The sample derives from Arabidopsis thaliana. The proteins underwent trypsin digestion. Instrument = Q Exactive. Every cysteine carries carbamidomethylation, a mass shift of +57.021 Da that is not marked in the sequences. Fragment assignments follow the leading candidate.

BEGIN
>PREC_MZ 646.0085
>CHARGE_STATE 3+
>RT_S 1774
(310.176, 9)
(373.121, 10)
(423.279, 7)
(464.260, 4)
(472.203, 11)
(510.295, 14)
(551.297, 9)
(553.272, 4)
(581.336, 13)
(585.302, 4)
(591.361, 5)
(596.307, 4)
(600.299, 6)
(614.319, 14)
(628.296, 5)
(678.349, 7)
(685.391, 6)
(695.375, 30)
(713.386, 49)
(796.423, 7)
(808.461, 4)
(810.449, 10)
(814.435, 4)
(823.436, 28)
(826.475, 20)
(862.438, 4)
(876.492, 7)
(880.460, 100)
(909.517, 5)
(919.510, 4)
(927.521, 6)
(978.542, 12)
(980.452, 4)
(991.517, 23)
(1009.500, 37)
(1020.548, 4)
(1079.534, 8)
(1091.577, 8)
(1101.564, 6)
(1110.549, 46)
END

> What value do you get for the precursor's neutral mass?
It is 1935.004 Da, since (m/z − 1.00728) × 3 gives that value.

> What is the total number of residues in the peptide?
It has 18 residues.

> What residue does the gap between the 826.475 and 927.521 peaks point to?
The gap comes to 101.046. The residue that fits is threonine (T), residue mass 101.048.

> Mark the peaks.
310.18: y2
510.30: y4
581.34: y5
695.38: y6
823.44: y8
880.46: y9
1009.50: y10
1110.55: y11
614.32: b5
713.39: b6
826.48: b7
927.52: b8
464.26: b8++
678.35: b13++
596.31: b5-H2O
808.46: b7-H2O
909.52: b8-H2O
685.39: a6
472.20: NEEV internal

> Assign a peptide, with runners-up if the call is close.
LKNEEVITEGGANASLYK (confident)